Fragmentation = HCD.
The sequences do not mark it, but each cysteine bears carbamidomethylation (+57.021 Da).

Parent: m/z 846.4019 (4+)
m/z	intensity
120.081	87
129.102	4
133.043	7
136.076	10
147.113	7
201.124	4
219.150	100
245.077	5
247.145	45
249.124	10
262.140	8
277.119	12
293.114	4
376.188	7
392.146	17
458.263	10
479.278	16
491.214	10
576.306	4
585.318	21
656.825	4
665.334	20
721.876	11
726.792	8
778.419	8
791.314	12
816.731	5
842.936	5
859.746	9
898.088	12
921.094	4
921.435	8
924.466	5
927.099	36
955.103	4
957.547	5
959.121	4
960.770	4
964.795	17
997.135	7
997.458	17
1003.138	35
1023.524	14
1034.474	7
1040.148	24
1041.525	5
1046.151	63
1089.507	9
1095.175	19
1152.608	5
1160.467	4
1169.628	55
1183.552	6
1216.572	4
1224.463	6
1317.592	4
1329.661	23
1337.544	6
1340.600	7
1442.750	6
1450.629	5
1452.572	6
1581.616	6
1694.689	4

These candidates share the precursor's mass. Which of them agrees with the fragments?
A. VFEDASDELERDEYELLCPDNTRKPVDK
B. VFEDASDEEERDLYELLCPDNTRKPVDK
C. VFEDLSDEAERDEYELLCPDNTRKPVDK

(C)
The b and y ions that match come to 21 for A, 21 for B and 25 for C.

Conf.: 99%
What each peak is:
219.150,a2
120.081,F immonium
1046.151,y26^3
1169.628,y10
247.145,b2
927.099,y23^3
1003.138,y25^3
1329.661,y11
585.318,y10^2
665.334,y11^2
1095.175,y27^3
964.795,y24^3
392.146,int. FED
479.278,y8^2
898.088,y22^3
277.119,int. FE
721.876,y12^2
136.076,Y immonium
491.214,b4
249.124,int. FE-28
458.263,y4
859.746,y21^3
778.419,y13^2
262.140,y2
133.043,C(cam) immonium
376.188,b3
147.113,y1
1442.750,y12
816.731,y20^3
245.077,int. ED
842.936,y14^2
957.547,y8
924.466,y15^2
1152.608,y10-17
293.114,int. EY
201.124,int. LS
656.825,y11-17^2
129.102,y1-18